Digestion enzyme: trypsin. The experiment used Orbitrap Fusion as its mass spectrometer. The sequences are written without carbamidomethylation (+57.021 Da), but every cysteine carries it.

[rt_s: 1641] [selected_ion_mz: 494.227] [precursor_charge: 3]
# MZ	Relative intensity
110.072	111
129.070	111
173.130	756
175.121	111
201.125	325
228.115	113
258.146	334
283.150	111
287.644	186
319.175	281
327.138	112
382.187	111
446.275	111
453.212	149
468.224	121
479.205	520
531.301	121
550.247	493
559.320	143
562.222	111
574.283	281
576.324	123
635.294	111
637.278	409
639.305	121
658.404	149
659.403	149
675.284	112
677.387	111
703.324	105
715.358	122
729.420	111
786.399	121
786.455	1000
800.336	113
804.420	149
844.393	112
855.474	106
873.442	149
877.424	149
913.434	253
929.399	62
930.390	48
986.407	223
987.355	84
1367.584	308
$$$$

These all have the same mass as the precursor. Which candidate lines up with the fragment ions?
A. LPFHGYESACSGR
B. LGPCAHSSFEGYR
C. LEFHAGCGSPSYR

A (LPFHGYESACSGR).

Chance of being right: 99%
Ions assigned:
479.205	y4
550.247	y5
637.278	y6
1367.584	y12
319.175	y3
913.434	b8-H2O
986.407	y9
715.358	b6
675.284	y12-H2O++
844.393	b7
110.072	imm. H
175.121	y1
382.187	internal PFH
929.399	y8